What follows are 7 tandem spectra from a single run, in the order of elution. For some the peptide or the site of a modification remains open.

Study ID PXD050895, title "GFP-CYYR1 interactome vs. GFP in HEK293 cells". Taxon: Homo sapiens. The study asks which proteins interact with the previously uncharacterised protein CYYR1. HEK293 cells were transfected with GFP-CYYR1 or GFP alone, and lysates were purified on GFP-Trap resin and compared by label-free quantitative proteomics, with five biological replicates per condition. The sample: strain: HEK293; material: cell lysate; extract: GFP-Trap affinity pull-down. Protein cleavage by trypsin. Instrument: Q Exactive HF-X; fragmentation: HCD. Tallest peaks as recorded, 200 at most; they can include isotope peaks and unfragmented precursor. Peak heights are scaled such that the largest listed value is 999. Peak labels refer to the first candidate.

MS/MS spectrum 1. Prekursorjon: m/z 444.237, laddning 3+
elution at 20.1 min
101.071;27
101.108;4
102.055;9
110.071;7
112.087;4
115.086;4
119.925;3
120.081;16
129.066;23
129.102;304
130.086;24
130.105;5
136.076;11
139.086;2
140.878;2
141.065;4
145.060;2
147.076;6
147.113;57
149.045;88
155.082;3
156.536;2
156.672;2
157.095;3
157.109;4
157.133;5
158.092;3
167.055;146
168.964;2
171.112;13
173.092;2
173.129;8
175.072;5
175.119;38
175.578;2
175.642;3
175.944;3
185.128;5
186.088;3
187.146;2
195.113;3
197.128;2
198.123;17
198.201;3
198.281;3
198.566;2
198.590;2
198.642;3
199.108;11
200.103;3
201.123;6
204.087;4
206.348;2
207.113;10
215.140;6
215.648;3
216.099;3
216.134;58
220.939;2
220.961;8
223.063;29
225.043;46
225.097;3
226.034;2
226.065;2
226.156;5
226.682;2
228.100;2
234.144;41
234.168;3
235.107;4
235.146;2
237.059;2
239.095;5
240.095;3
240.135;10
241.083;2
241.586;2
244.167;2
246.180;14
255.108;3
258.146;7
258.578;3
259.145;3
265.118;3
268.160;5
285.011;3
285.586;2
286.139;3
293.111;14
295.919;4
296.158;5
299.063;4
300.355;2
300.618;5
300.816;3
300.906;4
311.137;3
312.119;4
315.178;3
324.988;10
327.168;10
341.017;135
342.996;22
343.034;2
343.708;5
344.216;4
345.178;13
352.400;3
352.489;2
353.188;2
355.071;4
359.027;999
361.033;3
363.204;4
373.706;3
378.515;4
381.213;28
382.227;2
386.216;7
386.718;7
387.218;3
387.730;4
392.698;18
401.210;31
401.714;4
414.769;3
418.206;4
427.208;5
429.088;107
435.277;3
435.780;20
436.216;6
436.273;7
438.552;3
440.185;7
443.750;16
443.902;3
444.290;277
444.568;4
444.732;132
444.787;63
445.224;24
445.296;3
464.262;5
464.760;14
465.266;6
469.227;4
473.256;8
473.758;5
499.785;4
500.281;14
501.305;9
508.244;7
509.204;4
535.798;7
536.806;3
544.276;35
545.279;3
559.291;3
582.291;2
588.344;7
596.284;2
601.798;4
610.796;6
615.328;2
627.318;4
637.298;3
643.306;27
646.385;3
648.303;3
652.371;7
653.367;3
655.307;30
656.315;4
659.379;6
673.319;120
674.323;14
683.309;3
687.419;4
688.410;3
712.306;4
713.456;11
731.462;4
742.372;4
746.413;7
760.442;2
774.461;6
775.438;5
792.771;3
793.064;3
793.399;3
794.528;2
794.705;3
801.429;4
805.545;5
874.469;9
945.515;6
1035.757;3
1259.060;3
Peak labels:
ion	m/z
a2	101.071
imm(K)	101.108
imm(E)	102.055
b2	129.066
y1-H2O	129.102
y1-NH3	130.086
y1-H2O isotope	130.105
y1	147.113
a3	158.092
b3	186.088
b4-H2O	255.108
y2-H2O	258.146
y7++	373.706
y10++	473.256
y10++ isotope	473.758
y4	501.305
y5	588.344
y6	659.379
y7	746.413
y9	874.469
y10	945.515
Leading candidate: GAGSIAGASASPKEK, 0.60
Probable second peptide in the scan: SKEYFSK (2+), giving b2 216.134, y2 234.144, b3 345.178, y3 381.213, b4 508.244, y4 544.276, b5 655.307, y5 673.319

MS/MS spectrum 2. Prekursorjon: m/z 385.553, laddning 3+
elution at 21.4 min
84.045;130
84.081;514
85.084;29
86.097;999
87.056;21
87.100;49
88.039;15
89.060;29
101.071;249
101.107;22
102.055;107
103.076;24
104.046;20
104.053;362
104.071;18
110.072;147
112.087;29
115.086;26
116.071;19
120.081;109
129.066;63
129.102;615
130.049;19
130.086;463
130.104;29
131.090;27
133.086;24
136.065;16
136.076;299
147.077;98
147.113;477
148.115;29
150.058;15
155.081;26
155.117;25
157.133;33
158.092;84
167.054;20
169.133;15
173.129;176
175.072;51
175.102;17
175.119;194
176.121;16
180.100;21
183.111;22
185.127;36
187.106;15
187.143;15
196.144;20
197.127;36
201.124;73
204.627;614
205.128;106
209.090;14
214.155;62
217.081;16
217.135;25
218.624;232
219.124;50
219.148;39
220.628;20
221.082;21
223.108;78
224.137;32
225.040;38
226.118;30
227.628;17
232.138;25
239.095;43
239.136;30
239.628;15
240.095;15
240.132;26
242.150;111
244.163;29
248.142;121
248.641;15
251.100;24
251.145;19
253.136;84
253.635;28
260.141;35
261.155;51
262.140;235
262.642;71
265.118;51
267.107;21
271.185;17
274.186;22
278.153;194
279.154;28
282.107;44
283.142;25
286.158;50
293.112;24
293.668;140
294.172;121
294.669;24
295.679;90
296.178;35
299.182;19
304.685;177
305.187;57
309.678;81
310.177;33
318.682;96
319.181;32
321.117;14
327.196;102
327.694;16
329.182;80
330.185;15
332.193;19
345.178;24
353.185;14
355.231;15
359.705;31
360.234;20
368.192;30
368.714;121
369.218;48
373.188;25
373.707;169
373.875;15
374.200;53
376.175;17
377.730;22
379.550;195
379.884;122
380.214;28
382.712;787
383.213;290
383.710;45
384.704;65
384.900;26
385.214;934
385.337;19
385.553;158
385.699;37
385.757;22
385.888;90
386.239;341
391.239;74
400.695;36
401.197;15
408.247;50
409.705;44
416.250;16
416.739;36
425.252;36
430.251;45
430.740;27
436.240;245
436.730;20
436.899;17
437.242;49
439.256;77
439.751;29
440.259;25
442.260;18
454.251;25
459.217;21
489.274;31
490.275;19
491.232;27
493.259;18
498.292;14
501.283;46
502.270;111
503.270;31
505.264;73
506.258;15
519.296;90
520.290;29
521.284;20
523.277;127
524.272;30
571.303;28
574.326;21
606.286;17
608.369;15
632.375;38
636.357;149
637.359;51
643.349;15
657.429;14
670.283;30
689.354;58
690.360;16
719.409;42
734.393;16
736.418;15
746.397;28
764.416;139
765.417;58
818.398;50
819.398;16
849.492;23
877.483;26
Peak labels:
ion	m/z
imm(Q-NH3)	84.045
imm(K-NH3)	84.081
imm(K-NH3) isotope	85.084
imm(L/I)	86.097
imm(L/I) isotope	87.100
imm(Q)	101.071
imm(K)	101.107
imm(M)	104.053
imm(H)	110.072
imm(R-NH3)	112.087
y1-H2O	129.102
y1-NH3	130.086
y1-H2O isotope	130.104
y1-NH3 isotope	131.090
y1	147.113
y1 isotope	148.115
int SI-CO	173.129
int SI	201.124
int IQ-CO	214.155
b4++	218.624
b4++ isotope	219.124
int IQ	242.150
b5-H2O++	253.136
b5-H2O++ isotope	253.635
y2-H2O	260.141
b5++	262.140
b5++ isotope	262.642
a3	271.185
y2	278.153
y2 isotope	279.154
b3	299.182
b6-H2O++	309.678
b6-H2O++ isotope	310.177
b6++	318.682
b6++ isotope	319.181
int SIQ	329.182
int SIQ isotope	330.185
int IQI	355.231
int QIM	373.188
b7-H2O++	373.707
b7-NH3++	374.200
parent-H2O+++	379.550
parent-H2O+++ isotope	379.884
b7++	382.712
b7++ isotope	383.213
parent+++	385.553
parent+++ isotope	385.888
y3	391.239
a4	408.247
b8-H2O++	430.251
b8-NH3++	430.740
b4	436.240
b4 isotope	437.242
b8++	439.256
y4-H2O	501.283
y4-NH3	502.270
y4-NH3 isotope	503.270
b5-H2O	505.264
y4	519.296
b5	523.277
y5	632.375
b6	636.357
b6 isotope	637.359
y6	719.409
a7	736.418
b7-H2O	746.397
b7	764.416
b7 isotope	765.417
Leading candidate: ARAHSIQIMK, 0.99
Protein's organism: Homo sapiens

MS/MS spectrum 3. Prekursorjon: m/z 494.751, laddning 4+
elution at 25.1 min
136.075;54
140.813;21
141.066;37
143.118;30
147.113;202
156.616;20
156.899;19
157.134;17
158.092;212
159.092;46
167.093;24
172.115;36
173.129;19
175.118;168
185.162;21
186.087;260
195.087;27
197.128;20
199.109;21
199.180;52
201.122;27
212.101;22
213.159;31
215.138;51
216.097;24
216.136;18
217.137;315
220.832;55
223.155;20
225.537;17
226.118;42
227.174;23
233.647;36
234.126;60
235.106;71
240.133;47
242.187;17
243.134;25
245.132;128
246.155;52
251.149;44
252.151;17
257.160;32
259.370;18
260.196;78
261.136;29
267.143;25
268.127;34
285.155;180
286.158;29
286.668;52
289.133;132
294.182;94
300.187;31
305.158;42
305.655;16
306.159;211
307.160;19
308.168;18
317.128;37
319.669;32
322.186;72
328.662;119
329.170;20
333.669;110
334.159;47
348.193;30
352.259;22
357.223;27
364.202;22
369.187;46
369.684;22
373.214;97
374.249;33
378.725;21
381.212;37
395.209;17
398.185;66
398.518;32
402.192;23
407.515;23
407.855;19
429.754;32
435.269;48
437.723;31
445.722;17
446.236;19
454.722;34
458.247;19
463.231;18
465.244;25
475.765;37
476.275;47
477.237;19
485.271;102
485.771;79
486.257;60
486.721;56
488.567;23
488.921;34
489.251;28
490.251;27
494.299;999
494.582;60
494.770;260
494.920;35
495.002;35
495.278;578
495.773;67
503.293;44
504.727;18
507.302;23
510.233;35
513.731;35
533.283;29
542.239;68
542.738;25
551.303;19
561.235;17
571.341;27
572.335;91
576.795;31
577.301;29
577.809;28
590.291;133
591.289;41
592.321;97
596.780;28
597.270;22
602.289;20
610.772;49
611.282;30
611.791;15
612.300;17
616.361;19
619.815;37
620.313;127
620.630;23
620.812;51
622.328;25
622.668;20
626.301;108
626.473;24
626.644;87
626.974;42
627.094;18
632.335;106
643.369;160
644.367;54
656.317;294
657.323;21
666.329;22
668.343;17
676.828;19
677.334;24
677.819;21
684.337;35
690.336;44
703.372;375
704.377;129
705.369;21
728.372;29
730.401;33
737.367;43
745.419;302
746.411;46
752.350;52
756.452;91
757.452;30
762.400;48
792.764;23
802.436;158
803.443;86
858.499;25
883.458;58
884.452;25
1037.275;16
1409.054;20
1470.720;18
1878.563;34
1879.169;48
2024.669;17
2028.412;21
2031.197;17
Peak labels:
ion	m/z
y1-NH3	158.092
a2	173.129
y1	175.118
b2	201.122
int GAS	216.097
y4++	286.668
b5++	305.158
int GHL	308.168
y2	322.186
b6++	333.669
b3	357.223
b7++	369.187
y6++	378.725
b12+++	407.515
y3	435.269
y8++	475.765
b4-H2O	476.275
b10-H2O++	504.727
b10++	513.731
y9++	533.283
b11++	542.239
b11++ isotope	542.738
y4	572.335
y10++	576.795
y10++ isotope	577.301
b12++	610.772
y11-NH3++	611.791
y11++	620.313
y11++ isotope	620.812
y17+++	626.301
y5	643.369
y5 isotope	644.367
b6	666.329
y13++	684.337
b7	737.367
y6	756.452
y6 isotope	757.452
Leading candidate: VTRHDGASSDGHLAHIFR, 0.99
Protein's organism: Homo sapiens
Probable second peptide in the scan: NAVLNTEAR (2+), giving b2 186.087, y2 246.155, b3 285.155, y5 590.291, y6 703.372, y7 802.436

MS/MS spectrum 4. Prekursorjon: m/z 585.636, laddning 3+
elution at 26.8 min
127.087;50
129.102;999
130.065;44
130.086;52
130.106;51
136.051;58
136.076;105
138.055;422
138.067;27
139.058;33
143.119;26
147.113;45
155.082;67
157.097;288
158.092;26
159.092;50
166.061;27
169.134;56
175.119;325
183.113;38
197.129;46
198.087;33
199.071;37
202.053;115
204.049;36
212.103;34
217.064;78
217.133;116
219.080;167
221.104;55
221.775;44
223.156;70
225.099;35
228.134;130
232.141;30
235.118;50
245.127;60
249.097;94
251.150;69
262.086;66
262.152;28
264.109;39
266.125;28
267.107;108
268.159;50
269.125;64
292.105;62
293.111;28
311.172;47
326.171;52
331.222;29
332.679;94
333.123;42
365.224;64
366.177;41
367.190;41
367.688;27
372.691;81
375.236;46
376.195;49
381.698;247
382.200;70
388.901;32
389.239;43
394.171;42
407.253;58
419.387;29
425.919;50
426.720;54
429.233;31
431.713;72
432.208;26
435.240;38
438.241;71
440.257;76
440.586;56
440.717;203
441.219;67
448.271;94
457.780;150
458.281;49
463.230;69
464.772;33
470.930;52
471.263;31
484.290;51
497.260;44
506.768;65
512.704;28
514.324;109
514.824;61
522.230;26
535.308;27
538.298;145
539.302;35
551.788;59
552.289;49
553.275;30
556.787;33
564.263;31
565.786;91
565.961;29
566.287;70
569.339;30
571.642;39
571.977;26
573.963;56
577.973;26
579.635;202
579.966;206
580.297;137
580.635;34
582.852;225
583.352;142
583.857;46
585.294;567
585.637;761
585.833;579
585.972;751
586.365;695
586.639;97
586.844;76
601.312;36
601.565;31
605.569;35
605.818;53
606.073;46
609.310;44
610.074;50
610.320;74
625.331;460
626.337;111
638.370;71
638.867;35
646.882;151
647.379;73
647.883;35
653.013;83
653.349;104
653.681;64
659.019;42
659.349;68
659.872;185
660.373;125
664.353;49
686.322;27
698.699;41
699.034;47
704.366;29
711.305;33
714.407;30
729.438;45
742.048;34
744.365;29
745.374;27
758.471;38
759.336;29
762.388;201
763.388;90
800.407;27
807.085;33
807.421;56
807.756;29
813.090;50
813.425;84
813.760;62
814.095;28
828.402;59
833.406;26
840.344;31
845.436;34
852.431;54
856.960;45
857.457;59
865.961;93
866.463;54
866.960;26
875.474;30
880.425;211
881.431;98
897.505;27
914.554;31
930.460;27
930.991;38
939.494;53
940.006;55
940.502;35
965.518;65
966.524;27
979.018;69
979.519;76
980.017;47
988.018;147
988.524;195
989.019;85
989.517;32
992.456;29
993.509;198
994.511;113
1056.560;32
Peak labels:
ion	m/z
b2-NH3++	127.087
imm(Y)	136.076
y1-NH3	158.092
y1	175.119
y2-NH3	245.127
y2	262.152
b4++	268.159
b5++	332.679
b6-H2O++	367.190
b6-H2O++ isotope	367.688
y6-H2O++	372.691
y3	375.236
b6++	376.195
y6++	381.698
y6++ isotope	382.200
b3-H2O	389.239
b3	407.253
y7-H2O++	429.233
b7-H2O++	431.713
b7-NH3++	432.208
y7++	438.241
b7++	440.717
b7++ isotope	441.219
b8++	497.260
b4	535.308
y4	538.298
y4 isotope	539.302
b9-H2O++	556.787
b9++	565.786
b9++ isotope	566.287
parent-H2O+++	579.635
parent-H2O+++ isotope	579.966
parent-H2O+++ 2nd isotope	580.297
parent-H2O+++ 3rd isotope	580.635
parent+++	585.637
parent+++ isotope	585.972
b10++	609.310
y5	625.331
y5 isotope	626.337
b5	664.353
y6	762.388
y6 isotope	763.388
a7	852.431
y7-H2O	857.457
y7	875.474
b7	880.425
b7 isotope	881.431
a8	965.518
a8 isotope	966.524
b8	993.509
b8 isotope	994.511
Leading candidate: RIHQESELHSYLSR, 0.99
Protein's organism: Homo sapiens

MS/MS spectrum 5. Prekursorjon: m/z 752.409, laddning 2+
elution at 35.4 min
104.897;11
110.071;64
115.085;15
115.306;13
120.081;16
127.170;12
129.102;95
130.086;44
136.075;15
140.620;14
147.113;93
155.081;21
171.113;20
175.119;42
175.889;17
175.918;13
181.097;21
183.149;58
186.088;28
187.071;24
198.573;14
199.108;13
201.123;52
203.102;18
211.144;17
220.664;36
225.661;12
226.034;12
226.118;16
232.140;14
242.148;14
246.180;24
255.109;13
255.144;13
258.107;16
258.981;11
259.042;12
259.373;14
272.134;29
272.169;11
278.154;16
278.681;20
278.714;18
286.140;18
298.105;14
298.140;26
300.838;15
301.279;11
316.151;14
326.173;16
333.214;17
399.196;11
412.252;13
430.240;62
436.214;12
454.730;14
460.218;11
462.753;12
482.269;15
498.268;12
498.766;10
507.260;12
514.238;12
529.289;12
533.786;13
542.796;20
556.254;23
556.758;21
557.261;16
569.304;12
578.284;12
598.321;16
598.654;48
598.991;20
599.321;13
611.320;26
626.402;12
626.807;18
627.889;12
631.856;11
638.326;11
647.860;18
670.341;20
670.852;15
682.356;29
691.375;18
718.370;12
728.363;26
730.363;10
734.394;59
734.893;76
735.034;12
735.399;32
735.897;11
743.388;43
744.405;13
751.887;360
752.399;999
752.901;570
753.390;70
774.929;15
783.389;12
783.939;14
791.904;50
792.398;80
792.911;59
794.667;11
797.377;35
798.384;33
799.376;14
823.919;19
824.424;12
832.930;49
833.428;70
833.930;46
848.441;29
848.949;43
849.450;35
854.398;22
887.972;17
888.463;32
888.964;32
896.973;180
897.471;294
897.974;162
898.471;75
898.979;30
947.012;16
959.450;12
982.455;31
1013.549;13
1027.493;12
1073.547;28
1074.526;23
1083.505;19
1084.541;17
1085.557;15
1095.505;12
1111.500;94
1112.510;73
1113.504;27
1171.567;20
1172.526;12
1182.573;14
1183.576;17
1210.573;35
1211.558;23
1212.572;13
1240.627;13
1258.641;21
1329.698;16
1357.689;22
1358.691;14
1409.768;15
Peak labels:
ion	m/z
y1-H2O	129.102
y1-NH3	130.086
y1	147.113
b2	171.113
y2	246.180
y3	333.214
b9-H2O++	462.753
b10-H2O++	498.268
b10-H2O++ isotope	498.766
b11-H2O++	533.786
b11++	542.796
b14-H2O++	670.341
b14-NH3++	670.852
y8	734.394
y8 isotope	735.399
b10	1013.549
b13-H2O	1240.627
b13	1258.641
b14	1357.689
b14 isotope	1358.691
Leading candidate: GLNSRLEATAASSVK, 0.90
Protein's organism: Homo sapiens

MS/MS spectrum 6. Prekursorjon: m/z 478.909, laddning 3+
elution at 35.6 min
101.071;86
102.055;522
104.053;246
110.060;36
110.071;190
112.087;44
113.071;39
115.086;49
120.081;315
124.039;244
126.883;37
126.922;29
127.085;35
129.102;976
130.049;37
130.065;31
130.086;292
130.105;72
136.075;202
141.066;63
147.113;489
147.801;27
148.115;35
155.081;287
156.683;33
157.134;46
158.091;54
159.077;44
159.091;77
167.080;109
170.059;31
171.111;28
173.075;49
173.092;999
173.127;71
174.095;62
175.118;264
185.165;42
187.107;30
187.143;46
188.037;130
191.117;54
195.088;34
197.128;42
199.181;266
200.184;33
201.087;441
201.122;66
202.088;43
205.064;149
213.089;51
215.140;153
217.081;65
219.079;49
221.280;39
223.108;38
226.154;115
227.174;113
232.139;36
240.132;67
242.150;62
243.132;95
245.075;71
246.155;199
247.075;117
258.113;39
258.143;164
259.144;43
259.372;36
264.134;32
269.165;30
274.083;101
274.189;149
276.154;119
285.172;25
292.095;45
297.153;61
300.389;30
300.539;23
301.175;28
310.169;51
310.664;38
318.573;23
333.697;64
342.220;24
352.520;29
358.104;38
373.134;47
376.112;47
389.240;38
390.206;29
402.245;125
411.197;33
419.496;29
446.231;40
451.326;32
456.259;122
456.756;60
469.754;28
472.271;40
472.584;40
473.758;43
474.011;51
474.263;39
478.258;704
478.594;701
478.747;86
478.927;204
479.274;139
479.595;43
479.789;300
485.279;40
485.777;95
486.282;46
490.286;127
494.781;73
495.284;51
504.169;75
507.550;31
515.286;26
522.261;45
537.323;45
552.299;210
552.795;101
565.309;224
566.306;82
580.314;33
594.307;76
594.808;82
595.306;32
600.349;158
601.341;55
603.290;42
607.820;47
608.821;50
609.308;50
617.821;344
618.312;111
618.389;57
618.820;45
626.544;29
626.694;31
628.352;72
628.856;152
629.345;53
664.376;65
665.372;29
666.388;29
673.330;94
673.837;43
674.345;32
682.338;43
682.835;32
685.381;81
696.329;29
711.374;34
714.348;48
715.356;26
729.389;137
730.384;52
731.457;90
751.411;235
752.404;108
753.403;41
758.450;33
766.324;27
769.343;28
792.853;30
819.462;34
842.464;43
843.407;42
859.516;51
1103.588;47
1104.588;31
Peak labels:
ion	m/z
imm(Q)	101.071
imm(E)	102.055
imm(M)	104.053
y1-H2O	129.102
y1-NH3	130.086
y1	147.113
y1 isotope	148.115
a2	173.092
a2 isotope	174.095
b2	201.087
b2 isotope	202.088
y2-H2O	258.143
y2-H2O isotope	259.144
y2	276.154
y5-NH3++	301.175
int DEQ	373.134
y3	389.240
y4-H2O	472.271
y8-H2O++	485.777
y8-H2O++ isotope	486.282
y4	490.286
y8++	494.781
y8++ isotope	495.284
y9++	552.299
y10-H2O++	608.821
y10-NH3++	609.308
y10++	617.821
y5	618.389
y11-H2O++	673.330
y11-H2O++ isotope	673.837
y11-H2O++ 2nd isotope	674.345
y11++	682.338
y11++ isotope	682.835
y6	731.457
y7	859.516
y9	1103.588
y9 isotope	1104.588
Leading candidate: AEMDEQIKTIEK, 0.99
Protein's organism: Homo sapiens
Probable second peptide in the scan: GM[Oxidation]SVYGLGR (2+), giving y1 175.118, b2 205.064, y2 232.139, b3 292.095, y4 402.245, y5 565.309, y6 664.376, y7 751.411

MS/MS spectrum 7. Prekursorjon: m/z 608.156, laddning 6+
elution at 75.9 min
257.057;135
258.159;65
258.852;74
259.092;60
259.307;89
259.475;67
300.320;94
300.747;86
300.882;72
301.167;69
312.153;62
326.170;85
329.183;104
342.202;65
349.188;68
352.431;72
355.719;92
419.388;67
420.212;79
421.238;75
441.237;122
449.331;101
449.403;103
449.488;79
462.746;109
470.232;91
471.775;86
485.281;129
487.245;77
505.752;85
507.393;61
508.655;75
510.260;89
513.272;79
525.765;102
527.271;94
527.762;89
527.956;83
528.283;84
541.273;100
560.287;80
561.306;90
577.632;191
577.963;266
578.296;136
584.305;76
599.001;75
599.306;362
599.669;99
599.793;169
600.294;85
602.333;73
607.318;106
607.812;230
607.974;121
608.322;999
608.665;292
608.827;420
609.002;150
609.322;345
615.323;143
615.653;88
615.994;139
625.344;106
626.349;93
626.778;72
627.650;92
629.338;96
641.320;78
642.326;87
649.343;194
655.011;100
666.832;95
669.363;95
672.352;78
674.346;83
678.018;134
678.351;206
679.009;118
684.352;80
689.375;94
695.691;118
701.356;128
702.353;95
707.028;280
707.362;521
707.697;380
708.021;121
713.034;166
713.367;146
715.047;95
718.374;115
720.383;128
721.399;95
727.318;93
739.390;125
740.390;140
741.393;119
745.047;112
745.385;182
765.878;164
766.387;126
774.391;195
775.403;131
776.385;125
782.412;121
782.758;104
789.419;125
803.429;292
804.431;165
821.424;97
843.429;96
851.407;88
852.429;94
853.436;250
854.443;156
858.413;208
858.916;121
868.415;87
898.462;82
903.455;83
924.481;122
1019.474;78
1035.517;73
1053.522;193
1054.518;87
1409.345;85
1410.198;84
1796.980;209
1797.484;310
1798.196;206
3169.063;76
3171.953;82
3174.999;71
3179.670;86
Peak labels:
ion	m/z
y12+++	441.237
b10++	462.746
b11++	527.271
b7	625.344
b13++	641.320
y18+++	655.011
y20+++	713.034
y20+++ isotope	713.367
y13++	718.374
b8-NH3	721.399
b15-H2O++	745.385
b16-NH3++	789.419
b9	853.436
b9 isotope	854.443
b10	924.481
b11-H2O	1035.517
b11	1053.522
b11 isotope	1054.518
Leading candidate: GGLRPGSLDAEIDLLSSTLAELNGGRGHASRRPDR, 0.90
Protein's organism: Homo sapiens